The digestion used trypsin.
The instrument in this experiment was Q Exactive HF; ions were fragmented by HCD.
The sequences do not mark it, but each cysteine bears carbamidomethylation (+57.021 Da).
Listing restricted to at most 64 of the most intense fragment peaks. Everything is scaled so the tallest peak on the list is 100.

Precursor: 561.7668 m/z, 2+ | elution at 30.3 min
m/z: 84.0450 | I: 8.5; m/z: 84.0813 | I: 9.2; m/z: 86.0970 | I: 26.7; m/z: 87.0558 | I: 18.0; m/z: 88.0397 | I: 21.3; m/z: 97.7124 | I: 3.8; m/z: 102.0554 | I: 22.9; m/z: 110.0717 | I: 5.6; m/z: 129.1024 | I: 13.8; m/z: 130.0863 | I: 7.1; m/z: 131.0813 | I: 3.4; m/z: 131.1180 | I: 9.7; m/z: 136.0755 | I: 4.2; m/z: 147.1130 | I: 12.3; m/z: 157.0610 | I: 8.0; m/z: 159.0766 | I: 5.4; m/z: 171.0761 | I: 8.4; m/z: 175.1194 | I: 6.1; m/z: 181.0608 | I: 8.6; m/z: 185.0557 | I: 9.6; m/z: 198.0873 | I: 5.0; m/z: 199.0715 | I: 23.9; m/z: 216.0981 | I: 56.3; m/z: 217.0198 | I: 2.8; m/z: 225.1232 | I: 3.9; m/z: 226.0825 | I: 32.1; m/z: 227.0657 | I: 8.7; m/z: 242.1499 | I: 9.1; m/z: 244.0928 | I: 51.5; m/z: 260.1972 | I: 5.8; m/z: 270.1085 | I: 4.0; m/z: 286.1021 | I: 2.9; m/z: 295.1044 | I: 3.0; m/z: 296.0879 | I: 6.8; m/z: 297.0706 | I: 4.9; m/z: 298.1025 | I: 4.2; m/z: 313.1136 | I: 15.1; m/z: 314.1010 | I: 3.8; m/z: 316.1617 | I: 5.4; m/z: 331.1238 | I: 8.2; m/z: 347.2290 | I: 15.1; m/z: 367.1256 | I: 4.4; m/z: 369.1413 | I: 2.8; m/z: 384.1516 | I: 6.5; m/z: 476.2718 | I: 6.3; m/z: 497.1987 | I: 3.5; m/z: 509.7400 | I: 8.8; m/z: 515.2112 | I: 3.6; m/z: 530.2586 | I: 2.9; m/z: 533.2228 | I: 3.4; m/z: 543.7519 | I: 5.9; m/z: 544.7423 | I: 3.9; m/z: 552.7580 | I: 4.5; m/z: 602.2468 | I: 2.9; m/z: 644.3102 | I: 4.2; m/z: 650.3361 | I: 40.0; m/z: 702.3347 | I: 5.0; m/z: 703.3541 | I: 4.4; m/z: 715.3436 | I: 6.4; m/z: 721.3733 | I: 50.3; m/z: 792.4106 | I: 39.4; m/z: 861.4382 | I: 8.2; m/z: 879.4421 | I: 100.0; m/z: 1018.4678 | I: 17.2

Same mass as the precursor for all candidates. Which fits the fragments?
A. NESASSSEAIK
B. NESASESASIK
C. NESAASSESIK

Answer: C

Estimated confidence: very strong
Assignments: 84.0450 is imm(E-H2O), 84.0813 is imm(K-NH3), 86.0970 is imm(L/I), 87.0558 is a1+, 102.0554 is imm(E), 129.1024 is y1-H2O+, 130.0863 is y1-NH3+, 131.0813 is SA-CO internal, 147.1130 is y1+, 159.0766 is SA internal, 216.0981 is a2+, 226.0825 is b2-H2O+, 227.0657 is b2-NH3+, 244.0928 is b2+, 260.1972 is y2+, 313.1136 is b3-H2O+, 314.1010 is b3-NH3+, 331.1238 is b3+, 347.2290 is y3+, 384.1516 is b4-H2O+, 476.2718 is y4+, 552.7580 is parent-H2O++, 650.3361 is y6+, 721.3733 is y7+, 792.4106 is y8+, 861.4382 is y9-H2O+, 879.4421 is y9+